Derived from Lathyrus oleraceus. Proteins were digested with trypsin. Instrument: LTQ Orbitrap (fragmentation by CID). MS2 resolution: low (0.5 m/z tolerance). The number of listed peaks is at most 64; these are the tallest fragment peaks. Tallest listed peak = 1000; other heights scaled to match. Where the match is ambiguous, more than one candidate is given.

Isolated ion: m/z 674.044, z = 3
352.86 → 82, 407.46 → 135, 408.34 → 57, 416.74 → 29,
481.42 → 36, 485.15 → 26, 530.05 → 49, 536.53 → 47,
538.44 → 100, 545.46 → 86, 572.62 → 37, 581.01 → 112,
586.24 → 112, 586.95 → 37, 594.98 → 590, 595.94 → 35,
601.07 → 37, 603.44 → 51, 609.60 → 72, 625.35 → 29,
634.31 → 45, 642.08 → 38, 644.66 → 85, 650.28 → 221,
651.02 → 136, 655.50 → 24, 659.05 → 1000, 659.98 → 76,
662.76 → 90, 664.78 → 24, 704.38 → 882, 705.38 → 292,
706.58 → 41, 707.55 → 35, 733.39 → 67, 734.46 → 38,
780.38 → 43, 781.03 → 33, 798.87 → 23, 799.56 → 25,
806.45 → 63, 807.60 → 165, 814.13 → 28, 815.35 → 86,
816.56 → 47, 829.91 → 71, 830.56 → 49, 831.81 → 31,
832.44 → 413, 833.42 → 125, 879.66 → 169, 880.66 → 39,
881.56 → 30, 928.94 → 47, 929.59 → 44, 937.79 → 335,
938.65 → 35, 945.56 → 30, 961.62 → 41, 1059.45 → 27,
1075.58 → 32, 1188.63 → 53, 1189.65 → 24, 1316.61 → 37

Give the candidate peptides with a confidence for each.
VNVHALVVENLQPAEFLK (0.99)

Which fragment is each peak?
352.86 [y6²⁺] | 481.42 [b9²⁺] | 538.44 [b10²⁺] | 594.98 [y10²⁺ or b11²⁺] | 634.31 [b6] | 644.66 [y11²⁺] | 650.28 [b12-H2O²⁺ or b12-NH3²⁺] | 659.05 [b12²⁺] | 704.38 [y6] | 705.38 [y6 isotope] | 733.39 [b7] | 734.46 [b7 isotope] | 807.60 [b15²⁺] | 815.35 [y7-NH3 or b8-NH3] | 832.44 [y7 or b8] | 937.79 [b17²⁺] | 945.56 [y8] | 961.62 [b9] | 1075.58 [b10]